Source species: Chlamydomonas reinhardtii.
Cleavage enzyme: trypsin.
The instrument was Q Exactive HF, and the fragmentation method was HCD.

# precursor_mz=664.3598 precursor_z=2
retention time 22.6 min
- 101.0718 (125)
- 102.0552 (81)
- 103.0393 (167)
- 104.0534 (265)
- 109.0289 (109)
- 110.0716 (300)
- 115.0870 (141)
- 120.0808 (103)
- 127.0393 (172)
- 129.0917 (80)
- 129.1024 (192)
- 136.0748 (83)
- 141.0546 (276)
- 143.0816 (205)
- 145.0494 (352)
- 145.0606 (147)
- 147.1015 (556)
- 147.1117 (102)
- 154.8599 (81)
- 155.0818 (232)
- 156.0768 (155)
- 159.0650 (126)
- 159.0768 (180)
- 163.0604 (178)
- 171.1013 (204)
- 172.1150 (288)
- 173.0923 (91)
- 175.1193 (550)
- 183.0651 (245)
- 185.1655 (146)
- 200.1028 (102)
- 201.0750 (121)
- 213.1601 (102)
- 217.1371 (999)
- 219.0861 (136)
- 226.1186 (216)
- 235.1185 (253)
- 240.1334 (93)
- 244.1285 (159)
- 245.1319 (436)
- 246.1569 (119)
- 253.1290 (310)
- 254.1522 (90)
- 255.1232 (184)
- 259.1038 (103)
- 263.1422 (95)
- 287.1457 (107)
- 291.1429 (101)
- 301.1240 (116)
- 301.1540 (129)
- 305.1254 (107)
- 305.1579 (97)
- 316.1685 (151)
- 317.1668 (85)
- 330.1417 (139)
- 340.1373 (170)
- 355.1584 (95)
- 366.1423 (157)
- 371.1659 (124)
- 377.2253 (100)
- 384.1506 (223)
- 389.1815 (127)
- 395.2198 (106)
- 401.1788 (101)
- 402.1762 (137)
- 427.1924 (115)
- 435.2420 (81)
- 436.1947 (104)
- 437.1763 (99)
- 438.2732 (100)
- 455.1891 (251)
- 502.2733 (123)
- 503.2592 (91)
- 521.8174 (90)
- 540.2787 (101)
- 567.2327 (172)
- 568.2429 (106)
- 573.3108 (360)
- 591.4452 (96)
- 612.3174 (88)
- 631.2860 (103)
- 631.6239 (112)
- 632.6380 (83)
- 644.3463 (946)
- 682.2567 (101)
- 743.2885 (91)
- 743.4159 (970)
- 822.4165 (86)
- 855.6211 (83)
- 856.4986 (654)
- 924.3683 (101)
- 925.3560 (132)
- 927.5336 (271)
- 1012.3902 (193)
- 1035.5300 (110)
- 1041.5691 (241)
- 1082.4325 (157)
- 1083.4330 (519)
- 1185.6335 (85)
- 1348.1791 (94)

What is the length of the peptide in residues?
A total of 14 residues.

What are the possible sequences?
AAGSNALVAAQQAR
Certainty: very strong, 99%
Competing matches: nothing close

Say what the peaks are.
mz,ion
101.0718,imm Q
115.0870,a2
143.0816,b2
175.1193,y1
200.1028,b3
246.1569,y2
259.1038,internal GSN
330.1417,internal AGSN
384.1506,b5-NH3
401.1788,b5
455.1891,b6-NH3
502.2733,y4
573.3108,y5
644.3463,y6
743.4159,y7
856.4986,y8
927.5336,y9
1041.5691,y10
1185.6335,y12

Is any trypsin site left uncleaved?
None.